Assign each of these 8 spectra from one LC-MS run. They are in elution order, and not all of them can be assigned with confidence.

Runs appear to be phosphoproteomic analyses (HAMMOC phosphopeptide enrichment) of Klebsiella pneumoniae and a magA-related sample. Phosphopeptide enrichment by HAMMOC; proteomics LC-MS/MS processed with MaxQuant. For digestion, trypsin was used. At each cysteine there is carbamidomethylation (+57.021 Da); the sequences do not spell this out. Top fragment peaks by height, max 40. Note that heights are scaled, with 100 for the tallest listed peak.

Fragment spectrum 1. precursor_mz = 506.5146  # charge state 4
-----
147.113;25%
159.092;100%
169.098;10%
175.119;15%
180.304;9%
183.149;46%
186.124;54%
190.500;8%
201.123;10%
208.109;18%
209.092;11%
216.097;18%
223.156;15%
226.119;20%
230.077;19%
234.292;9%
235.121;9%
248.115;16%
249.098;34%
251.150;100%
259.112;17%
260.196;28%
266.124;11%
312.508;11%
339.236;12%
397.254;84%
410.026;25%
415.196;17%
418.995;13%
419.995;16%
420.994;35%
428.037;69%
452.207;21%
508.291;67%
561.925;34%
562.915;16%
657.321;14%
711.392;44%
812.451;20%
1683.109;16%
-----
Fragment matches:
147.11 → y1 +K
260.20 → y2 +L
397.25 → y3 +H
711.39 → y5 +WQ
812.45 → y6 +T
186.12 → b2 +GK
415.20 → b4 +ND
657.32 → b6 +NK
508.29 → y4-NH3
169.10 → b2-NH3
201.12 → int LS
216.10 → int SQ
223.16 → int HL-CO
230.08 → int ND
251.15 → int HL
266.12 → int QH
452.21 → int WQH
159.09 → imm W
First choice: GKNDNKPLSQETWQHLK
Probability correct: 99%
Next best: none close
Modified residues: none | Monoisotopic mass: 2022.0283 Da | Neutral mass: 2022.029 Da

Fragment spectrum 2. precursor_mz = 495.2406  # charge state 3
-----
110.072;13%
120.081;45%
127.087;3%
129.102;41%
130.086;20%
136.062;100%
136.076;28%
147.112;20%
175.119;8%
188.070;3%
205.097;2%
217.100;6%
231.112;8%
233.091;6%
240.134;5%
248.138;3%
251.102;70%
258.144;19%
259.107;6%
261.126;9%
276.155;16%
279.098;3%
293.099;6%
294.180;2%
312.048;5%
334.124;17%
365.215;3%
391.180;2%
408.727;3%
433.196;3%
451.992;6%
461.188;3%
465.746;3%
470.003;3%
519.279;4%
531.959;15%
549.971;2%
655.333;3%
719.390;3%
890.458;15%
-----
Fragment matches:
147.11 → y1 +K
276.16 → y2 +E
391.18 → y3 +D
519.28 → y4 +K
719.39 → y6 +SI
408.73 → y7^2 +P
465.75 → y9^2 +GG
279.10 → b2 +DY
129.10 → y1-H2O
130.09 → y1-NH3
258.14 → y2-H2O
251.10 → a2
205.10 → int FG
120.08 → imm F
136.08 → imm Y
First choice: DYQFGGPSIKDEK
Probability correct: 99%
Next best: none close
Modified residues: none | Monoisotopic mass: 1482.6991 Da | Neutral mass: 1482.700 Da

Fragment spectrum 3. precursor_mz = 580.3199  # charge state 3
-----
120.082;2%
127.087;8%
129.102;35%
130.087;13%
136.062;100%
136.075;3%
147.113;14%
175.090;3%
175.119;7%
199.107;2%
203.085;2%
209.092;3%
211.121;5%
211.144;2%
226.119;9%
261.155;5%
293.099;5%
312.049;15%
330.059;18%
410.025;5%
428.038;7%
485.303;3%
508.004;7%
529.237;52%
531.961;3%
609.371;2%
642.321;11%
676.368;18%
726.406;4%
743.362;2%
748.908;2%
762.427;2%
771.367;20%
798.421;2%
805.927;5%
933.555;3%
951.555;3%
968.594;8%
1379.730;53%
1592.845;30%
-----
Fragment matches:
147.11 → y1 +K
261.16 → y2 +N
968.59 → y8
529.24 → b5
642.32 → b6 +I
771.37 → b7 +E
1379.73 → b12
1592.85 → b14 +VN
129.10 → y1-H2O
130.09 → y1-NH3
951.56 → y8-NH3
211.12 → b2-NH3
211.14 → int PL
609.37 → int PLRLE
First choice: ARGEDIEPLRLEVNK
Probability correct: 90%
Next best: none close
Modified residues: none | Monoisotopic mass: 1737.9373 Da | Neutral mass: 1737.938 Da

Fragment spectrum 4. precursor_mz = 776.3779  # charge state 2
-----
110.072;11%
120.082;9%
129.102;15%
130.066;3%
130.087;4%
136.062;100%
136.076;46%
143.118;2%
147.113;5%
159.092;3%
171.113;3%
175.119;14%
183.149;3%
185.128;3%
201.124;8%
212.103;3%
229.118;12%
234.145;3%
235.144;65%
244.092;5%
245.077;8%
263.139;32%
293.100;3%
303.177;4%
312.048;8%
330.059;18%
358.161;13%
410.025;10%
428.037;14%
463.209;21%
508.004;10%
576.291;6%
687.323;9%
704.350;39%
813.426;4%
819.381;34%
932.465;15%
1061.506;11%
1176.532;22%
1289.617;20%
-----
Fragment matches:
175.12 → y1 +R
303.18 → y2 +Q
463.21 → y3 +C
576.29 → y4 +I
704.35 → y5 +Q
819.38 → y6 +D
932.47 → y7 +L
1061.51 → y8 +E
1176.53 → y9 +D
1289.62 → y10 +I
263.14 → b2 +YV
687.32 → y5-NH3
235.14 → a2
201.12 → int ID-CO
229.12 → int ID
244.09 → int DQ
245.08 → int DE
358.16 → int IDE
136.08 → imm Y
First choice: YVIDELDQICQR
Probability correct: 50%
Next best: YVIDELDQLCQR - 50%
Leucine and isoleucine cannot be told apart here.
Neutral mass: 1550.741 Da

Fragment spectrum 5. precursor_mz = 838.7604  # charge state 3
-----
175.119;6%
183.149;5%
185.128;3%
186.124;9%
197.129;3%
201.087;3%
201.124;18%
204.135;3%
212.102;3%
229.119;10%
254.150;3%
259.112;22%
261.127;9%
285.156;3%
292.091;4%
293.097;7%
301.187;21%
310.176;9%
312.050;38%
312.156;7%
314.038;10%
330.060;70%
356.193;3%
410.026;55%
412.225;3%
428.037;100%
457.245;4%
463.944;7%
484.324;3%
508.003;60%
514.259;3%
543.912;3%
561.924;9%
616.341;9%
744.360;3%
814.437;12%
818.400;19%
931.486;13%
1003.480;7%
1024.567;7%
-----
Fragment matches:
175.12 → y1 +R
616.34 → y5
818.40 → y7 +SD
931.49 → y8 +L
457.25 → y8-H2O^2
212.10 → b3-H2O
First choice: AASEAIAEVEVISANQLSDEQLAR
Probability correct: 60%
Next best: none close
Neutral mass: 2513.259 Da

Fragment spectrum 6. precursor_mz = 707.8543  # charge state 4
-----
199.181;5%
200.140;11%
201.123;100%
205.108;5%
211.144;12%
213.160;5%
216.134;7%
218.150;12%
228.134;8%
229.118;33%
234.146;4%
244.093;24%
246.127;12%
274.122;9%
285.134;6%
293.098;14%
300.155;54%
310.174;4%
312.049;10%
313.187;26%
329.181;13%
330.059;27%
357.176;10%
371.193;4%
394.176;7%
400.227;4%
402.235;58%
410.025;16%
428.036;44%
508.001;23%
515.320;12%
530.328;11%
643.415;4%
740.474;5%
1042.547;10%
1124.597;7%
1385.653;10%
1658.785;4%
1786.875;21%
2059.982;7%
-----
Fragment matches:
218.15 → y2 +KA
402.24 → y4 +PS
515.32 → y5 +L
1124.60 → y10
1786.88 → y15
2059.98 → y17 +CI
300.16 → b3 +ALD
200.14 → y2-H2O
201.12 → y2-NH3
211.14 → int LP
216.13 → int SK
229.12 → int LD
244.09 → int AGD
246.13 → int IC-CO
274.12 → int IC
285.13 → int HF
313.19 → int PSK
357.18 → int DIAG
First choice: ALDIAGDICIYTNHFHTIEELPSKA
Probability correct: 90%
Next best: none close
Modified residues: only the fixed ones | Monoisotopic mass: 2827.3851 Da | Neutral mass: 2827.388 Da

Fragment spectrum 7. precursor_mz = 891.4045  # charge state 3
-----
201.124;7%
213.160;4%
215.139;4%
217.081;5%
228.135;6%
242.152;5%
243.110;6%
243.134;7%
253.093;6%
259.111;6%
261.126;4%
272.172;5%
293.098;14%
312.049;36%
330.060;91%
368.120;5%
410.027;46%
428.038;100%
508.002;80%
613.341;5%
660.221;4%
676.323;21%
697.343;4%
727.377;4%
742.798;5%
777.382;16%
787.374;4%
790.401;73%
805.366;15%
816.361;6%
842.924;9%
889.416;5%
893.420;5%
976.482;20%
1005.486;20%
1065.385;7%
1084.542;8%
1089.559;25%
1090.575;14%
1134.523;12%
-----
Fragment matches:
790.40 → y6
976.48 → y7 +W
1089.56 → y8 +L
253.09 → b2 +DH
368.12 → b3 +D
660.22 → b5 +EY
1065.39 → b8 +YNQ
742.80 → b12^2
676.32 → y5-NH3
First choice: DHDEYYNQFSNAVLWPAFHYR
Probability correct: 90%
Next best: none close
Modified residues: none | Monoisotopic mass: 2671.1880 Da | Neutral mass: 2671.192 Da

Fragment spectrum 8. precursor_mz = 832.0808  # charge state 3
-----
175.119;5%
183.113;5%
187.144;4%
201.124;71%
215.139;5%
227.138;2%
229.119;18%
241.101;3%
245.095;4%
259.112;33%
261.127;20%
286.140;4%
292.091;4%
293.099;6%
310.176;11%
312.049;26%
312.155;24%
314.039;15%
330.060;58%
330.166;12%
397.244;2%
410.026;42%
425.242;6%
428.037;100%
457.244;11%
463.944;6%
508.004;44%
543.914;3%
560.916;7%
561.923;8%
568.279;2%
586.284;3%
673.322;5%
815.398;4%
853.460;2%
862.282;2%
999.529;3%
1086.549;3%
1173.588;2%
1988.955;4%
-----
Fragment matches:
175.12 → y1 +R
999.53 → y8
1086.55 → y9 +S
1173.59 → y10 +S
286.14 → b3 +LGD
310.18 → y5-H2O^2
First choice: LGDQDLSLFFGQSSFSQYVVTR
Probability correct: 60%
Next best: none close
Neutral mass: 2493.221 Da